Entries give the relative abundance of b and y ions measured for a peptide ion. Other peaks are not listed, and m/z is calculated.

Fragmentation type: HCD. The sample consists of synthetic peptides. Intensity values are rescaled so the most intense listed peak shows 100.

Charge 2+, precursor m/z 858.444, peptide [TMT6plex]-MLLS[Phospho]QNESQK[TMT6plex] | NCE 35
<361.211, 100> b1
<376.276, 54> y1
<474.295, 77> b2
<504.334, 16> y2
<587.379, 33> b3
<591.366, 38> y3
<720.409, 14> y4
<834.452, 20> y5
<962.510, 10> y6

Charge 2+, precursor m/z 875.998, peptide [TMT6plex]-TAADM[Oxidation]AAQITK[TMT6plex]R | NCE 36
<175.119, 37> y1
<331.218, 39> b1
<402.255, 39> b2
<473.292, 24> b3
<532.377, 12> y2
<582.342, 15> y8++
<588.319, 100> b4
<633.424, 13> y3
<735.354, 7> b5
<746.509, 12> y4
<874.567, 15> y5
<945.604, 21> y6
<1016.641, 30> y7
<1163.677, 7> y8
<1420.778, 10> y11

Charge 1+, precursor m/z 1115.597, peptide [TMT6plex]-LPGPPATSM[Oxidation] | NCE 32
<343.254, 90> b1
<440.307, 12> b2
<497.328, 43> b3
<522.223, 12> y5
<594.381, 10> b4
<619.276, 85> y6
<676.297, 12> y7
<762.471, 15> b6
<773.350, 100> y8
<863.519, 13> b7
<950.551, 8> b8

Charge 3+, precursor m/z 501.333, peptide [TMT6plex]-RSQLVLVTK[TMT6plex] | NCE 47
<193.639, 13> b1++
<237.155, 15> b2++
<301.185, 49> b3++
<357.727, 41> b4++
<376.276, 74> y1
<386.271, 18> b1
<407.261, 41> b5++
<463.803, 18> b6++
<473.303, 33> b2
<477.323, 100> y2
<576.392, 44> y3
<601.362, 26> b3
<689.476, 22> y4
<714.446, 29> b4
<813.514, 24> b5
<926.598, 12> b6

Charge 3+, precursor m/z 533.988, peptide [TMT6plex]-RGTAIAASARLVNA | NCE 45
<193.639, 18> b1++
<204.098, 19> y2
<222.150, 9> b2++
<272.674, 31> b3++
<308.192, 88> b4++
<364.734, 67> b5++
<400.253, 92> b6++
<435.772, 68> b7++
<479.288, 67> b8++
<514.806, 36> b9++
<544.340, 36> b3
<572.352, 36> y5
<592.857, 26> b10++
<615.378, 85> b4
<643.389, 35> y6
<728.462, 26> b5
<730.421, 72> y7
<799.499, 24> b6
<801.458, 100> y8
<870.536, 10> b7
<872.495, 90> y9
<985.579, 17> y10

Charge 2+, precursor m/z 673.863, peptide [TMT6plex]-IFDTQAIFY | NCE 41
<182.081, 14> y1
<329.150, 13> y2
<343.254, 26> b1
<490.323, 25> b2
<605.350, 90> b3
<706.397, 47> b4
<834.456, 100> b5
<905.493, 64> b6
<1018.577, 4> b7

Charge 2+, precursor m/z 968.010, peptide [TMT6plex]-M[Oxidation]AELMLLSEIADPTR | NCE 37
<175.119, 15> y1
<373.219, 100> y3
<377.206, 3> b1
<448.243, 1> b2
<488.246, 2> y4
<559.283, 1> y5
<577.285, 3> b3
<672.367, 4> y6
<690.369, 3> b4
<801.410, 2> y7
<821.410, 5> b5
<888.442, 5> y8
<934.494, 3> b6
<1001.526, 3> y9
<1047.578, 2> b7
<1114.610, 4> y10
<1245.651, 6> y11
<1263.653, 1> b9
<1358.735, 5> y12
<1487.777, 2> y13
<1558.815, 3> y14

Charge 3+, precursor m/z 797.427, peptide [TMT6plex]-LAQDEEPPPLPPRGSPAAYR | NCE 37
<175.119, 30> y1
<338.182, 3> y2
<343.254, 20> b1
<414.291, 14> b2
<536.288, 13> y10++
<542.350, 10> b3
<641.357, 4> y12++
<657.377, 26> b4
<689.883, 8> y13++
<721.363, 7> y7
<738.410, 100> y14++
<786.419, 25> b5
<802.931, 4> y15++
<867.452, 21> y16++
<915.462, 61> b6
<924.966, 6> y17++
<1012.515, 5> b7
<1024.513, 12> y19++
<1071.569, 4> y10
<1108.581, 6> b19++
<1109.568, 5> b8

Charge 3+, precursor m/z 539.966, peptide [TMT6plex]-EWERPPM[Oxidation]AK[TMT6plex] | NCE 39
<346.204, 21> y4++
<359.213, 50> b1
<376.276, 40> y1
<394.731, 39> y5++
<415.722, 100> b4++
<447.313, 69> y2
<464.248, 6> b5++
<472.781, 9> y6++
<512.774, 2> b6++
<537.302, 5> y7++
<545.292, 43> b2
<594.348, 8> y3
<630.342, 15> y8++
<674.335, 45> b3
<830.436, 9> b4
<1242.614, 8> b8

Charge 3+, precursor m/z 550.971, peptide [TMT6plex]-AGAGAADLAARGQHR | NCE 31
<175.119, 30> y1
<301.207, 4> b1
<312.178, 1> y2
<358.229, 1> b2
<429.266, 2> b3
<454.762, 100> y8++
<486.287, 2> b4
<497.258, 4> y4
<512.276, 1> y9++
<557.324, 3> b5
<577.828, 3> b11++
<611.824, 1> y12++
<628.362, 1> b6
<670.368, 3> b13++
<675.853, 4> y14++
<738.897, 18> b14++
<743.389, 20> b7

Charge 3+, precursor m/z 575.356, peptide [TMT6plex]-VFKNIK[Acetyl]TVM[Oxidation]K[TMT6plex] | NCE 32
<262.159, 10> y2++
<302.705, 8> b3++
<311.693, 9> y3++
<359.726, 18> b4++
<362.217, 5> y4++
<376.276, 100> y1
<416.268, 7> b5++
<447.270, 14> y5++
<501.321, 16> b6++
<523.311, 99> y2
<551.845, 7> b7++
<604.402, 31> b3
<622.380, 56> y3
<718.445, 56> b4
<723.427, 96> y4
<831.529, 30> b5
<893.533, 42> y5
<1001.635, 10> b6